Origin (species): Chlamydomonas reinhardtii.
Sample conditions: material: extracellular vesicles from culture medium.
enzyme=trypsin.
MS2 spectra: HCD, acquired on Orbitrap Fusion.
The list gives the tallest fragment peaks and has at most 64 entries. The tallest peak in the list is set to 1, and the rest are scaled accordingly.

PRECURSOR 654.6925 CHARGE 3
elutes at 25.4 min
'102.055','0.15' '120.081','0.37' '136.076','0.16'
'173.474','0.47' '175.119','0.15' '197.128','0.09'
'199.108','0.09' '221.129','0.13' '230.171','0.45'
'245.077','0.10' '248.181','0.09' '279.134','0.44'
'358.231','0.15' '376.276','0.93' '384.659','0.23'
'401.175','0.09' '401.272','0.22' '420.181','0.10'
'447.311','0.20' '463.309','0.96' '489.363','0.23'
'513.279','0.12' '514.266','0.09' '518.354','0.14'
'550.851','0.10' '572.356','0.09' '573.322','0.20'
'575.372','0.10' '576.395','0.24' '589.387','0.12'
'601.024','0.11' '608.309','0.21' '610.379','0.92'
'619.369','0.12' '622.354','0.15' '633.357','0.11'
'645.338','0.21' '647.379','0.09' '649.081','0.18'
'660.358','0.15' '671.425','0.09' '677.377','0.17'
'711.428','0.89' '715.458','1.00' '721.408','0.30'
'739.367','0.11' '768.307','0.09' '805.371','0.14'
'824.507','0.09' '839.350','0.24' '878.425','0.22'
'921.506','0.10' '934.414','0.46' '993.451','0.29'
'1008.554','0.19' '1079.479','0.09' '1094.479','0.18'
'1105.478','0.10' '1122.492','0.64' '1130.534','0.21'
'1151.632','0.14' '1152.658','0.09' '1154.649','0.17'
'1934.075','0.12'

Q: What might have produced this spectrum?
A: [+229.1629]-NVSDC[+57.0215]EITVPEIK[+229.1629]
Estimated confidence: firm, 99%

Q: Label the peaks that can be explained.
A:
m/z 102.055: E immonium
m/z 230.171: intact tag
m/z 358.231: y4++
m/z 376.276: y1+
m/z 489.363: y2+
m/z 645.338: b4+
m/z 715.458: y4+
m/z 805.371: b5+
m/z 934.414: b6+
m/z 1130.534: b8-H2O+

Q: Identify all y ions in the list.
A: y1, y2 and y4.

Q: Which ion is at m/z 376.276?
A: Identity of m/z 376.276: y1+ - the last residue (K), charge 1+.